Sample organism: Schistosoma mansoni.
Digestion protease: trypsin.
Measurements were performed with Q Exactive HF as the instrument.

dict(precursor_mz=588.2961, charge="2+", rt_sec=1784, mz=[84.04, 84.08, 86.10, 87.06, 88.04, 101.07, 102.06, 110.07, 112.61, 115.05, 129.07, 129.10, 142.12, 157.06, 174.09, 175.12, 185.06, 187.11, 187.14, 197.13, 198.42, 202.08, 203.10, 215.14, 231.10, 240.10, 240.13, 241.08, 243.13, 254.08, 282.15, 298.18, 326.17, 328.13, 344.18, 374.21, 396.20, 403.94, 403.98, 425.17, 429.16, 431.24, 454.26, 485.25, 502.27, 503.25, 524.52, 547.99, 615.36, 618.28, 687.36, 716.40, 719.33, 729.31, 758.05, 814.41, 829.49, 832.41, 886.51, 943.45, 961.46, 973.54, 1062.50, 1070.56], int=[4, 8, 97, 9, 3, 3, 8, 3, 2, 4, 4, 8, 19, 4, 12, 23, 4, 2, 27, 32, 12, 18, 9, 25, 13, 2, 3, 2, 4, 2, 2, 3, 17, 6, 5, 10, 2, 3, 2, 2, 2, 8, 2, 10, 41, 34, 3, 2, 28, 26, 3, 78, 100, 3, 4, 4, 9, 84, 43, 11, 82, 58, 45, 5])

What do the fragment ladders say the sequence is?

With m/z 588.2961 and charge 2+, the precursor has a neutral mass of 1174.578 Da.

y series, C-terminal end first, starting from the mass of water plus a proton (19.018):
y1 175.12: +156.10 = R
y3 374.21: +199.09 = a gap that could be A + Q
y4 503.25: +129.04 = E
y5 618.28: +115.03 = D
y6 719.33: +101.05 = T
y7 832.41: +113.08 = L/I
y8 961.46: +129.05 = E
y9 1062.50: +101.04 = T
Delta mass, final y ion to intact peptide (MH+): 113.08 = L/I

Reading from the N-terminal end, the b series starts at a proton (1.007):
b2 215.14: +214.13 = a gap that could be L/I + T
b3 344.18: +129.04 = E

Result: LTELTDE<gap 199.09>R, incomplete where a mass is shown. Any L could be I.

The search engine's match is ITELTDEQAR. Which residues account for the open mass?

QA weighs 199.096, for the gap of 199.09.
Its calculated mass is 1174.583 Da, and the precursor gives 1174.578.

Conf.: 99%
Assigned peaks:
84.04,immonium E-18
86.10,immonium L/I
88.04,immonium D
101.07,immonium Q
102.06,immonium E
175.12,y1
187.14,a2
197.13,b2-18
203.10,int. TE-28
215.14,b2
231.10,int. TE
243.13,int. EL
326.17,b3-18
344.18,b3
374.21,y3
485.25,y4-18
503.25,y4
618.28,y5
719.33,y6
814.41,y7-18
832.41,y7
943.45,y8-18
961.46,y8
1062.50,y9
Likely co-fragmented peptide: NSSGLTIAQQR [z=2] - b2 202.08, y3 431.24, y4 502.27, y5 615.36, y6 716.40, y7 829.49, y8 886.51, y9 973.54